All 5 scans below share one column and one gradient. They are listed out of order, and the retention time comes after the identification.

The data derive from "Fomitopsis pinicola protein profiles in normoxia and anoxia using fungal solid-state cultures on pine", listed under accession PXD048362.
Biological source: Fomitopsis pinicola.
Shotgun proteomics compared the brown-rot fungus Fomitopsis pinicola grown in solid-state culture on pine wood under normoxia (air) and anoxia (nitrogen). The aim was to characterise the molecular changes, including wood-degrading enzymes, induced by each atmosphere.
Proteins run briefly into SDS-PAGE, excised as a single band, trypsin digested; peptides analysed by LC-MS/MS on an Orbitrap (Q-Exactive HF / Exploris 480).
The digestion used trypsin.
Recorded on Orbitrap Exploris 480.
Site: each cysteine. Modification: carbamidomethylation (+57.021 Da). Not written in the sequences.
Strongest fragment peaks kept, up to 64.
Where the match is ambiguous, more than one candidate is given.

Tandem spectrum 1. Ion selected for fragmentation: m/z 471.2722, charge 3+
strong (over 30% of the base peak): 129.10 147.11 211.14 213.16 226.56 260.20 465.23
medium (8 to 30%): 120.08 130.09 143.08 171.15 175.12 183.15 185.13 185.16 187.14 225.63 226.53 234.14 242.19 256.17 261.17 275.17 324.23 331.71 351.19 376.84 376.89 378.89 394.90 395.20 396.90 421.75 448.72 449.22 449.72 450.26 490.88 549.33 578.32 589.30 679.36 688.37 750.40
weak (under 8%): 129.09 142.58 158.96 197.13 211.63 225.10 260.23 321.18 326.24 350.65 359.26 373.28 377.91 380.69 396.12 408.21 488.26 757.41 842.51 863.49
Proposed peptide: GRHVVLATIGSSSK
Probability correct: 99%
Annotated peaks: 147.11 = y1, 234.14 = y2, 321.18 = y3, 408.21 = y4, 465.23 = y5, 578.32 = y6, 679.36 = y7, 750.40 = y8, 863.49 = y9, 351.19 = b3, 450.26 = b4, 225.63 = b4^2+, 549.33 = b5, 275.17 = b5^2+, 331.71 = b6^2+, 129.10 = y1-H2O, 130.09 = y1-NH3
Retention time: 18.7 min

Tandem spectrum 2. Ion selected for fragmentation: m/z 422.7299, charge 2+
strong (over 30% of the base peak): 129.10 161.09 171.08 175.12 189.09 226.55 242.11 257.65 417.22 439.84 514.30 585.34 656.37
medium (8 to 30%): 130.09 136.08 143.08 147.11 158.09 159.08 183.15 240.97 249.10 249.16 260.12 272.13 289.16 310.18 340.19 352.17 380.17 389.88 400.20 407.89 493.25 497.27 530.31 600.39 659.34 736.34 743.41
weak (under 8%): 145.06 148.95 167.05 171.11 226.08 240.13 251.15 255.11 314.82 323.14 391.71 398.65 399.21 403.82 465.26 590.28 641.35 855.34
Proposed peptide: TSAAPIER
Probability correct: 99%
Annotated peaks: 175.12 = y1, 514.30 = y4, 257.65 = y4^2+, 585.34 = y5, 656.37 = y6, 743.41 = y7, 189.09 = b2, 260.12 = b3, 158.09 = y1-NH3, 497.27 = y4-NH3, 171.08 = b2-H2O, 242.11 = b3-H2O, 161.09 = a2, 143.08 = AA internal, 159.08 = SA internal, 240.13 = AAP internal, 340.19 = PIE internal
Further peaks fit a co-eluting peptide: GGQHLNELQNR (3+), giving 289.16 = y2, 380.17 = b4, 417.22 = y3, 493.25 = b5, 530.31 = y4, 736.34 = b7
Retention time: 14.2 min

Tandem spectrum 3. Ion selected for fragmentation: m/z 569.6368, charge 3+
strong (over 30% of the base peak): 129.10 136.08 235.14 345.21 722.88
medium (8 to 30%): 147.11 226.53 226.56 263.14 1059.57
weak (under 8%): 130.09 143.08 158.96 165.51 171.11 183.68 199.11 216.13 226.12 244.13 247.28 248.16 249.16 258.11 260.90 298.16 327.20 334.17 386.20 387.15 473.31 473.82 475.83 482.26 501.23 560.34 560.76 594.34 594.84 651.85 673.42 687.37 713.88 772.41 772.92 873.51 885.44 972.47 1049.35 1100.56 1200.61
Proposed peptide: YVAADKGEAELSKPTK
Probability correct: 99%
Annotated peaks: 147.11 = y1, 248.16 = y2, 345.21 = y3, 473.31 = y4, 560.34 = y5, 673.42 = y6, 873.51 = y8, 1059.57 = y10, 594.34 = y11^2+, 651.85 = y12^2+, 687.37 = y13^2+, 722.88 = y14^2+, 482.26 = y14^3+, 772.41 = y15^2+, 263.14 = b2, 334.17 = b3, 129.10 = y1-H2O, 130.09 = y1-NH3, 327.20 = y3-H2O, 713.88 = y14-H2O^2+, 235.14 = a2, 143.08 = AA internal, 171.11 = VA internal, 199.11 = PT internal, 216.13 = SK internal, 244.13 = DK internal, 258.11 = AAD internal, 386.20 = AADK internal, 387.15 = GEAE internal, 136.08 = Y immonium, 594.84 = y11^2+ M+1
Retention time: 17.4 min

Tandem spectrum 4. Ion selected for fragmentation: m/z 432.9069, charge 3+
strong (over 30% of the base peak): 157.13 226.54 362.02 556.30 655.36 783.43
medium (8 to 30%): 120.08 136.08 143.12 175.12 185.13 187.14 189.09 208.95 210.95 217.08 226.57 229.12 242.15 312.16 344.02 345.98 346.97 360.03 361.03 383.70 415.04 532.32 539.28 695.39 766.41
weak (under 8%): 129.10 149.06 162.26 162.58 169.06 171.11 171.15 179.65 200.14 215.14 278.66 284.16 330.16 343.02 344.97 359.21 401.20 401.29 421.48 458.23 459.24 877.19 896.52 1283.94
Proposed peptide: ALDTIQVPFHR
Probability correct: 99%
Annotated peaks: 175.12 = y1, 459.24 = y3, 556.30 = y4, 278.66 = y4^2+, 655.36 = y5, 783.43 = y6, 896.52 = y7, 185.13 = b2, 401.20 = b4, 539.28 = y4-NH3, 766.41 = y6-NH3, 383.70 = y6-NH3^2+, 157.13 = a2, 187.14 = TI-CO internal, 189.09 = DT-CO internal, 215.14 = TI internal, 217.08 = DT internal, 229.12 = LD internal, 242.15 = IQ internal, 312.16 = LDT-H2O internal, 330.16 = LDT internal, 458.23 = DTIQ internal, 120.08 = F immonium
Retention time: 53.3 min

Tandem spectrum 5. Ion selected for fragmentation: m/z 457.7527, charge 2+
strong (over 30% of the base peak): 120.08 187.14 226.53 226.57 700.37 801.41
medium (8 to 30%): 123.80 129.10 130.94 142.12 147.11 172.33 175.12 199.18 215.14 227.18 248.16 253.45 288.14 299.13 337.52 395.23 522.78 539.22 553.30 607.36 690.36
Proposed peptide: LTFGTFTK
Probability correct: 99%
Annotated peaks: 147.11 = y1, 248.16 = y2, 395.23 = y3, 553.30 = y5, 700.37 = y6, 801.41 = y7, 215.14 = b2, 129.10 = y1-H2O, 187.14 = a2, 120.08 = F immonium
Retention time: 52.5 min